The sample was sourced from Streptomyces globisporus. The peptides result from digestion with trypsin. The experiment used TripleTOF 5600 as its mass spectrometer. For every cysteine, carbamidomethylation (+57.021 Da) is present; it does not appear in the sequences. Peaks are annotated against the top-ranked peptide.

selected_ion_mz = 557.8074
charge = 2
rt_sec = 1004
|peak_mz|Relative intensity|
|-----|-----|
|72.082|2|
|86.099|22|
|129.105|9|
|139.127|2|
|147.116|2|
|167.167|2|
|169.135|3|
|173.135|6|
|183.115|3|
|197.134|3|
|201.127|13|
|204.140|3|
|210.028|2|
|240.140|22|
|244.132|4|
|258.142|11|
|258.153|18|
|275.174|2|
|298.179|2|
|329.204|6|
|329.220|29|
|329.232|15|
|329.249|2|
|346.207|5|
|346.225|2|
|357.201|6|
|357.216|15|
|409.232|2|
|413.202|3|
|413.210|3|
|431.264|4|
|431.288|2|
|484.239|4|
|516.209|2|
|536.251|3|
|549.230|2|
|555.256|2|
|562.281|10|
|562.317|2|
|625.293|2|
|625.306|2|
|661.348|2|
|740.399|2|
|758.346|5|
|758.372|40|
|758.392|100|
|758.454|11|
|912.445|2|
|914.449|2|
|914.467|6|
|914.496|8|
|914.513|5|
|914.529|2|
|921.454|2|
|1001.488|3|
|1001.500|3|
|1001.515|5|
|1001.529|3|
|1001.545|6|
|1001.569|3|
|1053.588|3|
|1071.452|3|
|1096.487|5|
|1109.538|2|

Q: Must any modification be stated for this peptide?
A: None.

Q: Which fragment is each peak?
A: 275.174 y_3, 346.207 y_4, 562.281 y_6, 661.348 y_7, 758.392 y_8, 914.496 y_10, 1001.529 y_11, 201.127 b_2, 258.142 b_3, 357.216 b_4, 740.399 y_8-H2O, 183.115 b_2-H2O, 329.220 a_4, 413.202 internal-PVTD, 484.239 internal-PVTDA, 72.082 Imm-V, 86.099 Imm-L/I

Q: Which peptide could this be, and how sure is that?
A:
1. ISGVPVTDAAGK	0.99